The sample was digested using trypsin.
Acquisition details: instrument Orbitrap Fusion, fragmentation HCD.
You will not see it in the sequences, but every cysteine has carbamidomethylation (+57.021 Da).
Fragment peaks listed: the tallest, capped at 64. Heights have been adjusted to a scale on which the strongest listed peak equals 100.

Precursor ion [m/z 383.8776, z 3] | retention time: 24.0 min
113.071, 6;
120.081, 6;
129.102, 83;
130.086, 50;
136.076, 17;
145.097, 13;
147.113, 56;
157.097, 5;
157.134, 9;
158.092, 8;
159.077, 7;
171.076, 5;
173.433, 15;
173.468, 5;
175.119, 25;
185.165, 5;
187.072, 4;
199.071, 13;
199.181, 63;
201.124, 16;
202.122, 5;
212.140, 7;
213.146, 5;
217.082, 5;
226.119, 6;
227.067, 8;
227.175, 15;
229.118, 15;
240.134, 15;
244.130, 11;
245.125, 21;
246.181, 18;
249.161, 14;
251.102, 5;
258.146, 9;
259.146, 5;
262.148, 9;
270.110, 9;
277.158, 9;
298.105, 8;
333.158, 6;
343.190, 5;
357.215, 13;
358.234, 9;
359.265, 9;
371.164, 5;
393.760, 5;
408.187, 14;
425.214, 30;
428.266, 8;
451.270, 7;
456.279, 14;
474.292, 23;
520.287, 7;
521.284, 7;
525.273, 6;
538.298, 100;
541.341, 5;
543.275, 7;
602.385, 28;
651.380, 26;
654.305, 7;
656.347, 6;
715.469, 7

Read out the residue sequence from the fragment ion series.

Precursor at m/z 383.8776 and 3+, hence neutral mass 1148.611 Da.

We read the y series from the C-terminus, starting from water plus a proton (19.018):
y1 147.113: +128.095 = K
y2 246.181: +99.068 = V
y3 359.265: +113.084 = L/I
y4 474.292: +115.027 = D
y5 602.385: +128.093 = K
y6 715.469: +113.084 = L/I
MH+ - last y ion: 434.15 = an open gap

What the steps support is [gap 434.15]LKDLVK; they leave the rest open. Leu and Ile weigh the same, so both are written L.

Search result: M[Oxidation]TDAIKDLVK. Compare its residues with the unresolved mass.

Gap 434.15 -> M[Oxidation]TDA (434.147)
Whole peptide: calculated 1148.611 Da, measured 1148.611.

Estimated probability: 99%
Ions assigned: 129.102 y1-H2O; 130.086 y1-NH3; 147.113 y1; 246.181 y2; 357.215 int(IKD); 358.234 y6^2+; 359.265 y3; 393.760 y7^2+; 451.270 y8^2+; 456.279 y4-H2O; 474.292 y4; 602.385 y5; 715.469 y6